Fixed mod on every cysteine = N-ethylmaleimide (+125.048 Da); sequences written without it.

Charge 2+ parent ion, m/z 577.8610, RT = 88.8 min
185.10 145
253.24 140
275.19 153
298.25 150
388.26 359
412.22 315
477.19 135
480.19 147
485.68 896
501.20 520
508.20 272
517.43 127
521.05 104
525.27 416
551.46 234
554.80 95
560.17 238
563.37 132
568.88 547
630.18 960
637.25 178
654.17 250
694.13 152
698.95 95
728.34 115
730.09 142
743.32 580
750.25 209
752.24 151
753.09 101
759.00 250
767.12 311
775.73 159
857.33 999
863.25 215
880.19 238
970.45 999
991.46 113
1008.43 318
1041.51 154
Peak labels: y2 +QK = 275.19, y3 +L = 388.26, y4 +I = 501.20, y5 +E = 630.18, y6 +L = 743.32, y7 +N = 857.33, y8 +L = 970.45, y8 2+ = 485.68, y9 +A = 1041.51, b2 +LA = 185.10, b3 +L = 298.25, b4 +N = 412.22, b5 +L = 525.27, b6 +E = 654.17, b7 +I = 767.12, b8 +L = 880.19, b9 +Q = 1008.43, b5-NH3 = 508.20, b6-NH3 = 637.25, b7-NH3 = 750.25, b8-NH3 = 863.25, b9-NH3 = 991.46, precursor-H2O 2+ = 568.88
Match: LALNLEILQK
Probability: 99%
Other contenders: none in contention
Modified residues: none

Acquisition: The digest was prepared with trypsin. Spectra from Orbitrap Fusion Lumos, fragmentation method CID. Low-resolution MS/MS; allow 0.5 m/z on fragment masses.